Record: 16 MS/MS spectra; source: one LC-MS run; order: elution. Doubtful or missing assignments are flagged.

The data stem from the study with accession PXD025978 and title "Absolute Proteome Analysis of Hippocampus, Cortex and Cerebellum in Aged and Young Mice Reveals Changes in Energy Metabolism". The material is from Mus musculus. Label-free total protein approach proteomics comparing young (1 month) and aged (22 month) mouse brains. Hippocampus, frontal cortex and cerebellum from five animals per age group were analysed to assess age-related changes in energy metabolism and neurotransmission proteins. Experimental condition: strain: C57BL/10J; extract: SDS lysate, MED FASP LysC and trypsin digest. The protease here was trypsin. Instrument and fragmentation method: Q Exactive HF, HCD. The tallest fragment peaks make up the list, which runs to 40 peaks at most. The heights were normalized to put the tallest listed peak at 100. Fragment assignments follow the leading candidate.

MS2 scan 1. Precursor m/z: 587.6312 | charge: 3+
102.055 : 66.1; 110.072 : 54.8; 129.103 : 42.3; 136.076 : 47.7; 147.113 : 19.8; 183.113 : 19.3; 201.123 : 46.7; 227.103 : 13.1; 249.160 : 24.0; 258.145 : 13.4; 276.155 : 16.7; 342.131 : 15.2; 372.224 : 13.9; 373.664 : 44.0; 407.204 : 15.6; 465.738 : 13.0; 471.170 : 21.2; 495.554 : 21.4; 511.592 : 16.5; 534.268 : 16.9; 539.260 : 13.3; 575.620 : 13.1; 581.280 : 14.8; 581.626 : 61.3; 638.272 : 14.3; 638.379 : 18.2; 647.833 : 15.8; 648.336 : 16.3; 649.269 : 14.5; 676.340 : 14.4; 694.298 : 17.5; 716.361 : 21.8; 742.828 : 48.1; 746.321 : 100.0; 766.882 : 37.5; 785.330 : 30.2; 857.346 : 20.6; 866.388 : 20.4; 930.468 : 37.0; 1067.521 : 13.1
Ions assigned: 147.11: y1 +K | 930.47: y7 | 465.74: y7 2+ | 1067.52: y8 +H | 534.27: y8 2+ | 647.83: y10 2+ +NI | 716.36: y11 2+ +H | 766.88: y12 2+ +T | 511.59: y12 3+ | 129.10: y1-H2O | 676.34: b6-H2O | 407.20: b7-H2O 2+ | 102.06: a1 | 201.12: a2 | 581.63: precursor-H2O 3+ | 110.07: imm(H) | 136.08: imm(Y) | 648.34: y10 2+ 13C
Matches:
#1 EVTHNIHYETYRAK (confidence 0.90)
Calculated monoisotopic mass: 1759.8642 Da
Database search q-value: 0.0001
Organism: Mus musculus
Neutral mass: 1759.872 Da
Order not fixed by the main ion series: E1-V2, N5-I6, Y8-A13

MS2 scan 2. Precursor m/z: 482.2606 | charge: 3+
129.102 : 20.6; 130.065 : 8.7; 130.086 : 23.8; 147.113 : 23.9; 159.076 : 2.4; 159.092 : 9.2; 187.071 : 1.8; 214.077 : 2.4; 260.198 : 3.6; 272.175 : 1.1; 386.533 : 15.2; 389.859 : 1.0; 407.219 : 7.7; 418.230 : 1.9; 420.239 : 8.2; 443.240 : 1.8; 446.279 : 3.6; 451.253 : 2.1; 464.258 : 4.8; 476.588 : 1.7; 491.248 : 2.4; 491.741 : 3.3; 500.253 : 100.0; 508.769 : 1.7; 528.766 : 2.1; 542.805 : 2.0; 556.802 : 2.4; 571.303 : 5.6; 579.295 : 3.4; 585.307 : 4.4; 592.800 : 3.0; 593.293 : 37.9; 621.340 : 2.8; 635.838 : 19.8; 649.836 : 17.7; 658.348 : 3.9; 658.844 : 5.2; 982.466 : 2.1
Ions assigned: 147.11: y1 +K | 260.20: y2 +L | 446.28: y3 +W | 420.24: y10 3+ | 187.07: b2 +GE | 500.25: b9 2+ | 593.29: b10 2+ +W | 649.84: b11 2+ +L | 129.10: y1-H2O | 130.09: y1-NH3 | 621.34: y10-NH3 2+ | 982.47: b9-NH3 | 491.25: b9-H2O 2+ | 491.74: b9-NH3 2+ | 159.08: a2 | 476.59: precursor-NH3 3+ | 159.09: imm(W)
Matches:
#1 GESRRVAQDWLK (confidence 0.90)
Calculated monoisotopic mass: 1443.7583 Da
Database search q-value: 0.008
Organism: Mus musculus
Neutral mass: 1443.760 Da
Order not fixed by the main ion series: G1-E2, S3-D9

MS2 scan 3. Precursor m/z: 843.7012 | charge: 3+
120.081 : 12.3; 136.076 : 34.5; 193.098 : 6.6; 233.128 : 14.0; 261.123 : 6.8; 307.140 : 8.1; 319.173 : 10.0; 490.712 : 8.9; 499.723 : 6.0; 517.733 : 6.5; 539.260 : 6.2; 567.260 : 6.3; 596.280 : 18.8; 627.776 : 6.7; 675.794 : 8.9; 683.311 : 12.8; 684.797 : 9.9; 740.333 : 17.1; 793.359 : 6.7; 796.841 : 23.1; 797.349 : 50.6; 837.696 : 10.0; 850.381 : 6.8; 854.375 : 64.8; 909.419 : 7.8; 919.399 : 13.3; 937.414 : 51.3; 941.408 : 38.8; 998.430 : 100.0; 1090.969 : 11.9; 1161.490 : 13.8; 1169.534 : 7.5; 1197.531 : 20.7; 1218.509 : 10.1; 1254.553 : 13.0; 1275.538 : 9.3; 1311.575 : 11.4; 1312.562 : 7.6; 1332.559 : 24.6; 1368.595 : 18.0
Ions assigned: 319.17: y3 +GSR | 539.26: y5 +GY | 596.28: y6 +G | 683.31: y7 +S | 740.33: y8 +G | 797.35: y9 +G | 854.38: y10 +G | 941.41: y11 +S | 998.43: y12 +G | 499.72: y12 2+ | 1161.49: y13 +Y | 1218.51: y14 +G | 1275.54: y15 +G | 1332.56: y16 +G | 796.84: y18 2+ +PY | 1090.97: y25 2+ | 793.36: b9 | 850.38: b10 +G | 937.41: b11 +S | 517.73: b12 2+ +P | 1197.53: b13 +Y | 1254.55: b14 +G | 627.78: b14 2+ | 1311.58: b15 +G | 1368.60: b16 +G | 684.80: b16 2+ | 490.71: y12-H2O 2+ | 919.40: b11-H2O | 675.79: b16-H2O 2+ | 909.42: a11 | 1169.53: a13 | 837.70: precursor-H2O 3+ | 233.13: internal PY-CO | 261.12: internal PY | 120.08: imm(F) | 136.08: imm(Y)
Matches:
#1 GGSFGGRSSGSPYGGGYGSGGGSGGYGSR (confidence 0.99)
Calculated monoisotopic mass: 2528.0701 Da
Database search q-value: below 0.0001
Neutral mass: 2528.082 Da
Order not fixed by the main ion series: G1-F4, G5-S9, G25-Y26, G27-R29

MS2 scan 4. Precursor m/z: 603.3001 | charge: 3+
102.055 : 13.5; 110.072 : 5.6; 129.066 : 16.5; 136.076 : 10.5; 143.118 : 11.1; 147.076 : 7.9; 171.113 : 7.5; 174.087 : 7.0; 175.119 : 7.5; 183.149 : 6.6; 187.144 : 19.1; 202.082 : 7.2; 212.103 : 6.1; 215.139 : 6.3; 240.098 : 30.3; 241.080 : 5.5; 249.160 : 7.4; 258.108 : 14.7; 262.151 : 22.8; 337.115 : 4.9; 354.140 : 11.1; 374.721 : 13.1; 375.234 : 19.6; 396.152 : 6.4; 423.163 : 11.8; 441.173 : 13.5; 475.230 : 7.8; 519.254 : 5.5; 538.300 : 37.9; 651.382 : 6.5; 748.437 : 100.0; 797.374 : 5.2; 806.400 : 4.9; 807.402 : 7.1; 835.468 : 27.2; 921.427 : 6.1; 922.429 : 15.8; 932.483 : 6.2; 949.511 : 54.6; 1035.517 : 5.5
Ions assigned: 797.37: y13 2+ | 215.14: b2 +TL | 187.14: a2 | 102.06: imm(E)
Matches:
#1 TLEQQENFEEVARSK (confidence 0.60)
Neutral mass: 1806.878 Da
Likely co-fragmented peptide: EQNSPIYISR, 2+, precursor 603.81. Ions: 175.12: y1 | 258.11: b2 | 262.15: y2 | 375.23: y3 | 538.30: y4 | 651.38: y5 | 748.44: y6 | 835.47: y7 | 949.51: y8

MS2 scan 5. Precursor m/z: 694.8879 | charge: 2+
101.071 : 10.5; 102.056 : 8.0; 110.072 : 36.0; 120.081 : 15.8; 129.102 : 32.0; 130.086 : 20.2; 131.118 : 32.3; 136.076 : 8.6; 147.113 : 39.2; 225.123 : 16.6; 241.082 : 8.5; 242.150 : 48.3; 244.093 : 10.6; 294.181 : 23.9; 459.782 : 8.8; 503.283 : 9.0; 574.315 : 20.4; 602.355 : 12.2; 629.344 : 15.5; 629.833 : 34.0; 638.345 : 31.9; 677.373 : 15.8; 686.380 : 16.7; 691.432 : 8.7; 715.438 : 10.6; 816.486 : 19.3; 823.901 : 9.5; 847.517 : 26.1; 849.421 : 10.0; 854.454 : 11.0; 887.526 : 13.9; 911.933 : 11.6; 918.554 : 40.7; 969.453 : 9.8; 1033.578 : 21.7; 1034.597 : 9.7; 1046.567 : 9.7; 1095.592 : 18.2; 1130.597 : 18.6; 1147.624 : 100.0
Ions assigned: 147.11: y1 +K | 294.18: y2 +F | 691.43: y5 +RIQ | 847.52: y7 +GV | 918.55: y8 +A | 459.78: y8 2+ | 1033.58: y9 +D | 1147.62: y10 +N | 574.32: y10 2+ | 638.35: y11 2+ +Q | 242.15: b2 +IQ | 854.45: b8 | 1095.59: b10 +IQ | 129.10: y1-H2O | 130.09: y1-NH3 | 1130.60: y10-NH3 | 629.34: y11-H2O 2+ | 629.83: y11-NH3 2+ | 225.12: b2-NH3 | 686.38: precursor-NH3 2+ | 244.09: internal DAG | 101.07: imm(Q) | 120.08: imm(F)
Matches:
#1 IQNDAGVRIQFK (confidence 0.99)
Calculated monoisotopic mass: 1387.7572 Da
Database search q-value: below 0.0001
Neutral mass: 1387.761 Da
Order not fixed by the main ion series: G6-V7, I9-Q10

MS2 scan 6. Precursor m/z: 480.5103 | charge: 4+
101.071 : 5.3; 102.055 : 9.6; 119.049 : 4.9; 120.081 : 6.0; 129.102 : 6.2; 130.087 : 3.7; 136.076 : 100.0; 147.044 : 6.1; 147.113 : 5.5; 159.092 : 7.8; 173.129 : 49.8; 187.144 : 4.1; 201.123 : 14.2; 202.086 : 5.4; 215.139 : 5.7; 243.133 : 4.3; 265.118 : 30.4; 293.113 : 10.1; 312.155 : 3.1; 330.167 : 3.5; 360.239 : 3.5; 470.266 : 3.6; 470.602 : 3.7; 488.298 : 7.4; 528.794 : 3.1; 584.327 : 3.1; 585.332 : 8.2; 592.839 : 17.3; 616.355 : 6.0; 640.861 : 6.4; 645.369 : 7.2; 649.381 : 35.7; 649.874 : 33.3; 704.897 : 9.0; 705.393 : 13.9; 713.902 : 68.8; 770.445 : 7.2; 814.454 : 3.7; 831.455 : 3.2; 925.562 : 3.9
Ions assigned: 147.11: y1 +K | 360.24: y3 +GR | 488.30: y4 +Q | 616.36: y5 +Q | 925.56: y8 +PVL | 592.84: y10 2+ +CR | 649.38: y11 2+ +L | 713.90: y12 2+ +E | 770.45: y13 2+ +L | 293.11: b2 +YE | 129.10: y1-H2O | 130.09: y1-NH3 | 584.33: y10-NH3 2+ | 640.86: y11-NH3 2+ | 704.90: y12-H2O 2+ | 705.39: y12-NH3 2+ | 265.12: a2 | 173.13: internal SL-CO | 201.12: internal SL | 215.14: internal LE-CO | 243.13: internal LE | 312.16: internal ESL-H2O | 330.17: internal ESL | 101.07: imm(Q) | 102.06: imm(E) | 136.08: imm(Y)
Matches:
#1 YESLELCRPVLQQGRK (confidence 0.99)
Calculated monoisotopic mass: 1918.0095 Da
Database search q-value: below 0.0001
Neutral mass: 1918.012 Da
Order not fixed by the main ion series: Y1-E2, C7-R8, P9-L11, G14-R15

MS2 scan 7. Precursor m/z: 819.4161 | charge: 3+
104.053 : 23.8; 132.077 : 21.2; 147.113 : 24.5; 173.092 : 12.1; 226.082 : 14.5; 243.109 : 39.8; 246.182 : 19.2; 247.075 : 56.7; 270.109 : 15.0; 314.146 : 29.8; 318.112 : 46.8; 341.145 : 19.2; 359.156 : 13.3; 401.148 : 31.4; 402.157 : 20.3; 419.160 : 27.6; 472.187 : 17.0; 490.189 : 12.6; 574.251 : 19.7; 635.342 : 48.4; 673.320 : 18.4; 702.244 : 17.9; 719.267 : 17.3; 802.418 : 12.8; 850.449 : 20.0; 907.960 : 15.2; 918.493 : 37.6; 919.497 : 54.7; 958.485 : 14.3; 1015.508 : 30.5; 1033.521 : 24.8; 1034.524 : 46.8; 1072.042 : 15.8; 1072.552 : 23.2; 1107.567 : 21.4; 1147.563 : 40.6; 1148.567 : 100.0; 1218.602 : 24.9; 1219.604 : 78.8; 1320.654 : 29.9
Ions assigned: 147.11: y1 +K | 850.45: y15 2+ | 907.96: y16 2+ +D | 958.49: y17 2+ +T | 1015.51: y18 2+ +N | 1072.04: y19 2+ +L | 1107.57: y20 2+ +A | 243.11: b2 +NQ | 314.15: b3 +A | 226.08: b2-NH3 | 1072.55: y19 2+ 13C
Matches:
#1 NQALNTDNYGHDLASVQALQRK (confidence 0.90)
Calculated monoisotopic mass: 2455.2204 Da
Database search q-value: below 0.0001
Organism: Mus musculus
Neutral mass: 2455.226 Da
Order not fixed by the main ion series: N1-Q2, N8-R21
Likely co-fragmented peptide: MDATANDVPSPYEVK, 2+, precursor 818.88. Ions: 246.18: y2 | 247.08: b2 | 318.11: b3 | 419.16: b4 | 635.34: y5 | 719.27: b7 | 918.49: y8 | 1033.52: y9 | 1147.56: y10 | 1218.60: y11

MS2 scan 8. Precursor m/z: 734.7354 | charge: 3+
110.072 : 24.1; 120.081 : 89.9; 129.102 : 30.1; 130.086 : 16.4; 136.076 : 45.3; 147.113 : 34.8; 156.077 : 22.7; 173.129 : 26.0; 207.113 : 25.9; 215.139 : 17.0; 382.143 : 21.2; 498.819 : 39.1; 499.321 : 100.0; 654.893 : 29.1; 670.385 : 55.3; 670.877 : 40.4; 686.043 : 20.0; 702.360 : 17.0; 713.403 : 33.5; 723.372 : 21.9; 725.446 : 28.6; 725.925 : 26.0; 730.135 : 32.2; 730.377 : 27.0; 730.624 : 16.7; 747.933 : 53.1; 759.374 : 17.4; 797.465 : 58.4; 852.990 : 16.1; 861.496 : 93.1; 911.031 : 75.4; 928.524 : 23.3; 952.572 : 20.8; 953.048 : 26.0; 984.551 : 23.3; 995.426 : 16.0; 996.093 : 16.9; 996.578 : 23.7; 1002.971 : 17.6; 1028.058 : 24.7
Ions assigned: 147.11: y1 +K | 654.89: y11 2+ | 747.93: y12 2+ +W | 797.47: y13 2+ +V | 861.50: y14 2+ +Q | 911.03: y15 2+ +V | 984.55: y16 2+ +M[Oxidation] | 1028.06: y17 2+ +S | 382.14: b3 +FSM[Oxidation] | 129.10: y1-H2O | 130.09: y1-NH3 | 852.99: y14-NH3 2+ | 207.11: a2 | 713.40: precursor-CH4SO 3+ | 120.08: imm(F)
Matches:
#1 FSM[Oxidation]VQVWPVRQVRPVTEK (confidence 0.90)
Calculated monoisotopic mass: 2201.1779 Da
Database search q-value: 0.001
Organism: Mus musculus
Neutral mass: 2201.184 Da
Order not fixed by the main ion series: P8-E17

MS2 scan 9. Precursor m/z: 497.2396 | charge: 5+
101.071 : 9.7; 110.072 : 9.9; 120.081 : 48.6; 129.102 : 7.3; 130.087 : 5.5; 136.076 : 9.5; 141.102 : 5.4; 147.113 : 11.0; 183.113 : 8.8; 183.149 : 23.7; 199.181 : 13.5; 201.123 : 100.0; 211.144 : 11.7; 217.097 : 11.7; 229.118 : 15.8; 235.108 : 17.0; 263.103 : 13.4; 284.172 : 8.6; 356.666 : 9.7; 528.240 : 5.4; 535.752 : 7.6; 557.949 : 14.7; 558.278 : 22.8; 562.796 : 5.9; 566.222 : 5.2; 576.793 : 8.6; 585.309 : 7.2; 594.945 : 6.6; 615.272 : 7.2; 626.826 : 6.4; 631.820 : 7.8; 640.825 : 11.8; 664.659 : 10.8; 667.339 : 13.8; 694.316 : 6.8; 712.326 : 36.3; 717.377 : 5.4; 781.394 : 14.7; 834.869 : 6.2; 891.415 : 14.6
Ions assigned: 147.11: y1 +K | 284.17: y2 +H | 528.24: y4 +DE | 615.27: y5 +S | 712.33: y6 +P | 356.67: y6 2+ | 834.87: y14 2+ | 891.42: y15 2+ +I | 664.66: y17 3+ +PI | 229.12: b2 +DL | 129.10: y1-H2O | 130.09: y1-NH3 | 694.32: y6-H2O | 201.12: a2 | 183.15: internal PI-CO | 211.14: internal PI | 235.11: internal FD-CO | 263.10: internal FD | 566.22: internal PSDEH | 101.07: imm(Q) | 110.07: imm(H) | 120.08: imm(F) | 136.08: imm(Y)
Matches:
#1 DLFDPIIEERHGGYQPSDEHK (confidence 0.90)
Calculated monoisotopic mass: 2481.1561 Da
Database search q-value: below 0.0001
Organism: Mus musculus
Neutral mass: 2481.162 Da
Order not fixed by the main ion series: D1-L2, F3-D4, P5-I6, E8-Q15, D18-E19

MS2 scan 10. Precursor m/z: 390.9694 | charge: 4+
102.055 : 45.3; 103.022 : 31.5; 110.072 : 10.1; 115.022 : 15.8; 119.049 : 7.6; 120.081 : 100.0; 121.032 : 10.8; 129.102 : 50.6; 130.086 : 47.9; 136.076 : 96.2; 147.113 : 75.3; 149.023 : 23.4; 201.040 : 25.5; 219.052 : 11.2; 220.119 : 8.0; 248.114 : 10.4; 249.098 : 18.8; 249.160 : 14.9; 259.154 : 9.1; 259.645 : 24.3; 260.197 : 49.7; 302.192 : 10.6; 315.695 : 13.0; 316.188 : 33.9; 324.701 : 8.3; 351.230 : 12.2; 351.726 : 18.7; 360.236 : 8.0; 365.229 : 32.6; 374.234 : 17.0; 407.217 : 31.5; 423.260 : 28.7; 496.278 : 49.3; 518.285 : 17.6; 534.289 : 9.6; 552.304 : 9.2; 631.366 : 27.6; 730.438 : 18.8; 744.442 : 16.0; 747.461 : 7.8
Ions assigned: 147.11: y1 +K | 260.20: y2 +L | 423.26: y3 +Y | 552.30: y4 +E | 324.70: b5 2+ | 747.46: b6 +V | 374.23: b6 2+ | 129.10: y1-H2O | 130.09: y1-NH3 | 534.29: y4-H2O | 248.11: b2-H2O | 249.10: b2-NH3 | 518.29: b4-NH3 | 259.15: b4-H2O 2+ | 259.65: b4-NH3 2+ | 631.37: b5-NH3 | 315.70: b5-H2O 2+ | 316.19: b5-NH3 2+ | 730.44: b6-NH3 | 365.23: b6-H2O 2+ | 496.28: b8-H2O 2+ | 102.06: imm(E) | 110.07: imm(H) | 120.08: imm(F) | 136.08: imm(Y)
Matches:
#1 QHLRLVFDEYLK (confidence 0.99)
Calculated monoisotopic mass: 1559.8460 Da
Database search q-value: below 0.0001
Neutral mass: 1559.848 Da
Order not fixed by the main ion series: Q1-L5, F7-D8

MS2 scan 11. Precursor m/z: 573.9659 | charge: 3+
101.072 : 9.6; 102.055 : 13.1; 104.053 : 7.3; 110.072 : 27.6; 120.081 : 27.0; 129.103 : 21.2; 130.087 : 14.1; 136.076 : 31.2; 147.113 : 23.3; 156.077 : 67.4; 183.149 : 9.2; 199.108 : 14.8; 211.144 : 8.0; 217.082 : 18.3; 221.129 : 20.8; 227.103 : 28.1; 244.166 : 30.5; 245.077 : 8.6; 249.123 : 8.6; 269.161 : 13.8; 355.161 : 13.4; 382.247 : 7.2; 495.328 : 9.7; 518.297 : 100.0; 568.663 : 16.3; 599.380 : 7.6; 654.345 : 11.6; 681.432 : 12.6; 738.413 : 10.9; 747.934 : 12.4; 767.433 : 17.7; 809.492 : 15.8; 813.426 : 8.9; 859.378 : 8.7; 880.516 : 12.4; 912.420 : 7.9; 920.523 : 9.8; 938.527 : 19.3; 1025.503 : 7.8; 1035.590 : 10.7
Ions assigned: 147.11: y1 +K | 244.17: y2 +P | 599.38: y5 +ELL | 738.41: y12 2+ | 245.08: b2 +DE | 859.38: b7 | 129.10: y1-H2O | 130.09: y1-NH3 | 217.08: a2 | 102.06: imm(E) | 136.08: imm(Y)
Matches:
#1 DEEERTVYVELLPK (confidence 0.90)
Calculated monoisotopic mass: 1718.8727 Da
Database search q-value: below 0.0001
Organism: Mus musculus
Neutral mass: 1718.876 Da
Order not fixed by the main ion series: D1-E2, E3-V7, Y8-V9, E10-L12

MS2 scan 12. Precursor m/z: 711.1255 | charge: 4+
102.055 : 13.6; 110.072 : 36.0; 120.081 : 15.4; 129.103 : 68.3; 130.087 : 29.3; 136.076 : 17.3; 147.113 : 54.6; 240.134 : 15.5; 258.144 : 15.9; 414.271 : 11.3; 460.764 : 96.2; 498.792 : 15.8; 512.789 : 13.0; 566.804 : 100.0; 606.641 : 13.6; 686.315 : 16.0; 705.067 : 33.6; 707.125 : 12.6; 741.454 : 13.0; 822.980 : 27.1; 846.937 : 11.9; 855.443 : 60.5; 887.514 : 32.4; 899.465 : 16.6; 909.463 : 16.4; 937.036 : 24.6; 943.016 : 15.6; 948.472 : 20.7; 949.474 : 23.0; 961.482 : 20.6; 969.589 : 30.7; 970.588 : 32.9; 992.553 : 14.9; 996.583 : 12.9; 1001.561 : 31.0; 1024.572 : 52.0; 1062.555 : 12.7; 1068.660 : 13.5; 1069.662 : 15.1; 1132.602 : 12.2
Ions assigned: 147.11: y1 +K | 460.76: y7 2+ | 1132.60: y9 +PD | 566.80: y9 2+ | 909.46: y15 2+ | 606.64: y15 3+ | 887.51: b7 | 1024.57: b8 +H | 512.79: b8 2+ | 855.44: b14 2+ | 961.48: b16 2+ +PD | 129.10: y1-H2O | 130.09: y1-NH3 | 258.14: y2-H2O | 846.94: b14-NH3 2+ | 686.32: internal PTMLQD | 102.06: imm(E) | 110.07: imm(H) | 120.08: imm(F) | 136.08: imm(Y)
Matches:
#1 YLQRIVNHPTMLQDPDVREFLEK (confidence 0.60)
Neutral mass: 2840.473 Da

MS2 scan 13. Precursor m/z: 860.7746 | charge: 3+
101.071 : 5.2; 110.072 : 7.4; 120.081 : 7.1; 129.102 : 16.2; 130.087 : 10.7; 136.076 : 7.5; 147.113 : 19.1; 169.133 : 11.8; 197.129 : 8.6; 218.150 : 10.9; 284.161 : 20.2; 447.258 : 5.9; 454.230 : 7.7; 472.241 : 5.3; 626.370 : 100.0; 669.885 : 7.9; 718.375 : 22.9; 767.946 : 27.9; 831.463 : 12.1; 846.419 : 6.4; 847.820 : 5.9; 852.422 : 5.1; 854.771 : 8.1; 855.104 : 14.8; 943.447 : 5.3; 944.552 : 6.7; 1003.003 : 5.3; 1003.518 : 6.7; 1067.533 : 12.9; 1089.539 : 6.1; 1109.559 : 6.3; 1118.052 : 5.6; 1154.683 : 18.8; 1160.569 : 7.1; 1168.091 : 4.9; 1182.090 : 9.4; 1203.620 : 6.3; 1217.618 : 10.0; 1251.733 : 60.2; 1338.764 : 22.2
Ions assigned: 147.11: y1 +K | 218.15: y2 +A | 447.26: y4 +TQ | 1003.00: b17 2+ | 1067.53: b18 2+ +E | 1118.05: b19 2+ +T | 1182.09: b20 2+ +Q | 1217.62: b21 2+ +A | 129.10: y1-H2O | 130.09: y1-NH3 | 1109.56: b19-NH3 2+ | 854.77: precursor-H2O 3+ | 855.10: precursor-NH3 3+ | 454.23: internal PENL | 101.07: imm(Q) | 136.08: imm(Y)
Matches:
#1 GIDRYNPENLATLERYVETQAK (confidence 0.60)
Neutral mass: 2579.302 Da

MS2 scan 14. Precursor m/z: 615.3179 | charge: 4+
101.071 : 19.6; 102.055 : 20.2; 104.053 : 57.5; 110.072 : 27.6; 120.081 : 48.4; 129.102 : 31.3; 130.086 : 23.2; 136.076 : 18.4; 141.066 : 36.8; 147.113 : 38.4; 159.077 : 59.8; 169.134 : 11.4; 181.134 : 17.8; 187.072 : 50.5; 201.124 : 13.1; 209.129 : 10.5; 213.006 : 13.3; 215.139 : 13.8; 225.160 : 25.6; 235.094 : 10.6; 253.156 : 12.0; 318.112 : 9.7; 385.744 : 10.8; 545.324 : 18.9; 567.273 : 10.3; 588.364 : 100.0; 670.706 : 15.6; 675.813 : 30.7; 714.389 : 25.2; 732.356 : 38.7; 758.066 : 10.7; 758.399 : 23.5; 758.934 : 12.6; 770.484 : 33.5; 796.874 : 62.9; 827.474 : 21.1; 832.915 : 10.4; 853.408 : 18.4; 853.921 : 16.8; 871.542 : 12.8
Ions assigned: 147.11: y1 +K | 545.32: y5 | 770.48: y7 +PK | 385.74: y7 2+ | 758.93: y14 2+ | 827.47: y15 2+ +H | 670.71: y18 3+ +DLQ | 714.39: y19 3+ +M | 758.07: y20 3+ +M | 187.07: b2 +GE | 318.11: b3 +M | 129.10: y1-H2O | 130.09: y1-NH3 | 159.08: a2 | 201.12: internal SL | 101.07: imm(Q) | 102.06: imm(E) | 104.05: imm(M) | 110.07: imm(H) | 120.08: imm(F) | 758.40: y20 3+ 13C
Matches:
#1 GEMMDLQHGSLFLQTPKIVADK (confidence 0.90)
Calculated monoisotopic mass: 2457.2396 Da
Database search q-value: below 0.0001
Organism: Mus musculus
Neutral mass: 2457.242 Da
Order not fixed by the main ion series: G1-E2, D5-Q7, G9-T15, P16-K17, I18-D21

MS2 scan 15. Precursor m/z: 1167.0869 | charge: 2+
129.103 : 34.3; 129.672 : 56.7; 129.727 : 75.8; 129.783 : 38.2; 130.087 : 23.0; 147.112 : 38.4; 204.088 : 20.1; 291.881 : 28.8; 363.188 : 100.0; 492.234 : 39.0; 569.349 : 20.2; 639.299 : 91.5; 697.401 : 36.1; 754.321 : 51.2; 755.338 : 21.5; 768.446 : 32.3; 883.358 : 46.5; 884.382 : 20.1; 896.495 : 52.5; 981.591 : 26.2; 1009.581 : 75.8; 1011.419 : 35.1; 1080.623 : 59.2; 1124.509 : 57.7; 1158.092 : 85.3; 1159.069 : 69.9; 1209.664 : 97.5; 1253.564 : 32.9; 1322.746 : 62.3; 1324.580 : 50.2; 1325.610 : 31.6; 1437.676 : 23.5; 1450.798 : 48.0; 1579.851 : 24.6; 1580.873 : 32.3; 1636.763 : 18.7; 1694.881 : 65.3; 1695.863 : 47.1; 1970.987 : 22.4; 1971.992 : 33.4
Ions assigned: 147.11: y1 +K | 363.19: y3 +SE | 492.23: y4 +E | 639.30: y5 +F | 754.32: y6 +D | 883.36: y7 +E | 1011.42: y8 +Q | 1124.51: y9 +L | 1253.56: y10 +E | 1324.58: y11 +A | 1437.68: y12 +I | 1636.76: y14 +AQ | 569.35: b5 | 697.40: b6 +Q | 768.45: b7 +A | 896.50: b8 +Q | 1009.58: b9 +I | 1080.62: b10 +A | 1209.66: b11 +E | 1322.75: b12 +L | 1450.80: b13 +Q | 1579.85: b14 +E | 1694.88: b15 +D | 1970.99: b17 +FE | 129.10: y1-H2O | 130.09: y1-NH3 | 981.59: a9 | 1158.09: precursor-H2O 2+ | 1971.99: b17 13C
Matches:
#1 VARELQAQIAELQEDFESEK (confidence 0.99)
Calculated monoisotopic mass: 2332.1547 Da
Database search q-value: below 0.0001
Organism: Mus musculus
Neutral mass: 2332.159 Da
Order not fixed by the main ion series: V1-L5, S18-E19

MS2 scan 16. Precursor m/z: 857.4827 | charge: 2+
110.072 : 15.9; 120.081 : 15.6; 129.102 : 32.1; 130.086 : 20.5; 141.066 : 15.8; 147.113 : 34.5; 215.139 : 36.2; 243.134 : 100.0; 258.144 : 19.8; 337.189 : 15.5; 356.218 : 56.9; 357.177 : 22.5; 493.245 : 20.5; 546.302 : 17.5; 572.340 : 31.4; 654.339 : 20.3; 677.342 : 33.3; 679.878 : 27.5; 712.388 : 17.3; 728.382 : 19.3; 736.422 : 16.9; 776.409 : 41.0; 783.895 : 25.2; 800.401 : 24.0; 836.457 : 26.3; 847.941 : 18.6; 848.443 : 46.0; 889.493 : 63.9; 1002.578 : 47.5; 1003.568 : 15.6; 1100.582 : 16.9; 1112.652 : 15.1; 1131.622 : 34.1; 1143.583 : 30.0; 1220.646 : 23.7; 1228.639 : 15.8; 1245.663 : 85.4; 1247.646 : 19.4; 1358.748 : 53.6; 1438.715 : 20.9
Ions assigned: 147.11: y1 +K | 546.30: y4 +REN | 677.34: y5 +M | 776.41: y6 +V | 889.49: y7 +L | 1002.58: y8 +I | 1131.62: y9 +E | 1245.66: y10 +N | 1358.75: y11 +I | 679.88: y11 2+ | 736.42: y12 2+ +I | 243.13: b2 +EL | 356.22: b3 +I | 712.39: b6 +INE | 129.10: y1-H2O | 130.09: y1-NH3 | 1228.64: y10-NH3 | 215.14: a2 | 357.18: internal INE
Matches:
#1 ELIINEILVMRENK (confidence 0.99)
Calculated monoisotopic mass: 1712.9495 Da
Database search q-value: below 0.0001
Neutral mass: 1712.951 Da
Order not fixed by the main ion series: E1-L2, R11-N13